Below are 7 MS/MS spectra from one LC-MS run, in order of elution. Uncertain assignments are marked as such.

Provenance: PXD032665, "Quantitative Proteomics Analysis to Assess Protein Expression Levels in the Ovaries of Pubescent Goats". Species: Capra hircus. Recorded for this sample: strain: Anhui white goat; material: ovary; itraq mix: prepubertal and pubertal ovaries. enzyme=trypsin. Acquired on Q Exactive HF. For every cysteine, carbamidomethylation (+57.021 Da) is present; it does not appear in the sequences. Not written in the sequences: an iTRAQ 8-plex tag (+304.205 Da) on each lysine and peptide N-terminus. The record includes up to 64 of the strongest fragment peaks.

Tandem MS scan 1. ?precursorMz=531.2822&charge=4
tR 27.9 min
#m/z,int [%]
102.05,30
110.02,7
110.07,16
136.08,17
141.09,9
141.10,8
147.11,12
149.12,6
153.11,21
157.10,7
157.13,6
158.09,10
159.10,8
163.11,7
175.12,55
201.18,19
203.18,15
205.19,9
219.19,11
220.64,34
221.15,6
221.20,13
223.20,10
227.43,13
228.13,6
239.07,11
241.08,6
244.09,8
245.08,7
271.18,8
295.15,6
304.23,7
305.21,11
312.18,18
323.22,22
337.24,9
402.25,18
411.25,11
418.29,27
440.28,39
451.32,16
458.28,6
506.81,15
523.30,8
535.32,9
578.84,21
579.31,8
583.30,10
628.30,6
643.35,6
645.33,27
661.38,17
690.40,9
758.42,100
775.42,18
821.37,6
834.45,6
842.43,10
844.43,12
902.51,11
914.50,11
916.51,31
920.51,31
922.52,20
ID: no confident match

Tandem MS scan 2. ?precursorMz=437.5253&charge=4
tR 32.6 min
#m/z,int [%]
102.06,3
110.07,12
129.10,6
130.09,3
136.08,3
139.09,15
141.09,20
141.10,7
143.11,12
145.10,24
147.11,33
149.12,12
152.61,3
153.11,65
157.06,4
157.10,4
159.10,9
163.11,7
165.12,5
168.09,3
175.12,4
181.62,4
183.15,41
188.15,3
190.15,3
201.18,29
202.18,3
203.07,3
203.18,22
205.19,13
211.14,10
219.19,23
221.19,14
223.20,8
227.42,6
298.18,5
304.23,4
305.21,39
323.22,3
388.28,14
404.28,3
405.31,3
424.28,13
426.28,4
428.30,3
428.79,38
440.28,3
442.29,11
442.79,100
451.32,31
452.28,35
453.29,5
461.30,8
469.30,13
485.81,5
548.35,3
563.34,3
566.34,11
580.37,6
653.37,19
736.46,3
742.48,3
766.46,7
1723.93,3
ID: FKPLSDK 95%
Matched peaks: 424.28 = a1+; 442.79 = b2++; 451.32 = y1+; 452.28 = b1+; 566.34 = y2+; 653.37 = y3+; 766.46 = y4+

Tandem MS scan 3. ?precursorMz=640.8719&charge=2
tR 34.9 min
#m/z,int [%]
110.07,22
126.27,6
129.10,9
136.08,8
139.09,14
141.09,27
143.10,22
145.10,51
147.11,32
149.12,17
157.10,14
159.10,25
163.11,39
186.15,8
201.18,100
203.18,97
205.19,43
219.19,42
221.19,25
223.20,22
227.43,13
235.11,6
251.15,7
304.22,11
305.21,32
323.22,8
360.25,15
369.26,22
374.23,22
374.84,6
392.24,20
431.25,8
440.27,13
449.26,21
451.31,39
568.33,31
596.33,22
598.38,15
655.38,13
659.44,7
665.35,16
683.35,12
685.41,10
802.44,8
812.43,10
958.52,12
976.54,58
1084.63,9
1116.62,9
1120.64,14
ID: none found

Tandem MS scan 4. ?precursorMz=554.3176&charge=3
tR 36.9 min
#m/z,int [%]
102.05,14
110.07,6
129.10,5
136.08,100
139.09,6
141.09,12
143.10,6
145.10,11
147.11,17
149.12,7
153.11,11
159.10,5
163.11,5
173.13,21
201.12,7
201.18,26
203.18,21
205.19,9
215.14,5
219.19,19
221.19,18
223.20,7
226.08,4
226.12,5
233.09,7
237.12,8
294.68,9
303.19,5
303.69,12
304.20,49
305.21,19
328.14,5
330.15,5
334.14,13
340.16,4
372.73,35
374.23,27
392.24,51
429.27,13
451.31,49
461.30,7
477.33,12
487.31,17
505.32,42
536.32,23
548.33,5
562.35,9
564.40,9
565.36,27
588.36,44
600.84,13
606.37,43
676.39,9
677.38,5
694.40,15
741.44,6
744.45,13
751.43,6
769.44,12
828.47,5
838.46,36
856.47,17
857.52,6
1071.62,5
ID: SPVSYMQLK 55%
Matched peaks: 136.08 = imm. Y; 305.21 = intact tag; 392.24 = b1+; 451.31 = y1+; 461.30 = a2+; 564.40 = y2+; 588.36 = b3+; 838.46 = b5+

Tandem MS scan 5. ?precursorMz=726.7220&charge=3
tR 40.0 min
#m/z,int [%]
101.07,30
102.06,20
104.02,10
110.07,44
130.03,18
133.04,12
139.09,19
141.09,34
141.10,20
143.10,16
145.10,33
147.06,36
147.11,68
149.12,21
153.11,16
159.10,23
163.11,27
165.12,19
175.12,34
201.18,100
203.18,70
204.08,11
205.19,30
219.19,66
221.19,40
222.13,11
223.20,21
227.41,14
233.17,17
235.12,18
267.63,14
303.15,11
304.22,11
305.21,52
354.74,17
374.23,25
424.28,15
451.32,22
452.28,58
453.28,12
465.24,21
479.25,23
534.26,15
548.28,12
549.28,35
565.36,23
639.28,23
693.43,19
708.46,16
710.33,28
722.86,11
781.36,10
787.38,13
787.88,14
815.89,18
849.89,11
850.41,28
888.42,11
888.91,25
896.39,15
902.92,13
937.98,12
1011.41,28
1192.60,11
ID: no reliable match

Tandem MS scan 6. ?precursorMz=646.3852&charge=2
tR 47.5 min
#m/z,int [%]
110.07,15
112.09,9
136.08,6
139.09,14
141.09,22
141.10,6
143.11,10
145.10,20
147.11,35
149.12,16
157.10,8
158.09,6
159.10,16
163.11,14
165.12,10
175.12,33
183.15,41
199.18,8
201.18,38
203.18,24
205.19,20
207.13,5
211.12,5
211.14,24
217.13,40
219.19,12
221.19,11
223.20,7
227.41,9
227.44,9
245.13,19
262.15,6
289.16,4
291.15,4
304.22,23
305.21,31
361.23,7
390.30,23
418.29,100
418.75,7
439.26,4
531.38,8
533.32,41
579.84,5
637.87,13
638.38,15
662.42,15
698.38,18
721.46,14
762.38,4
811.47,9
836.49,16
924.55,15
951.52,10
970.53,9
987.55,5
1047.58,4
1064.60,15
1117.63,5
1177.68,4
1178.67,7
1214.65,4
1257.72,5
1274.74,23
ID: unassigned
A peptide near this m/z would explain some peaks: LPFPIIDDKNR, charge 3, m/z 646.05; its peaks: 175.12 = y1+; 289.16 = y2+; 662.42 = b3+; 721.46 = y3+; 836.49 = y4+; 1064.60 = y6+; 1177.68 = y7+; 1274.74 = y8+

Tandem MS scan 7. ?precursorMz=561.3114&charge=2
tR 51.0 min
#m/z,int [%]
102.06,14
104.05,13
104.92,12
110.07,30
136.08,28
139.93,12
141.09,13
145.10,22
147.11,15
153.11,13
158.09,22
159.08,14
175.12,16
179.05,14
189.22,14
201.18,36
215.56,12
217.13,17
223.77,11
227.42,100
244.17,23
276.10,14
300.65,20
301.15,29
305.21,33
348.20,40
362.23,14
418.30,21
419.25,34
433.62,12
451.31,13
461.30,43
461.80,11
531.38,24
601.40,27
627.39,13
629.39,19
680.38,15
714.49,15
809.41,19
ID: no reliable match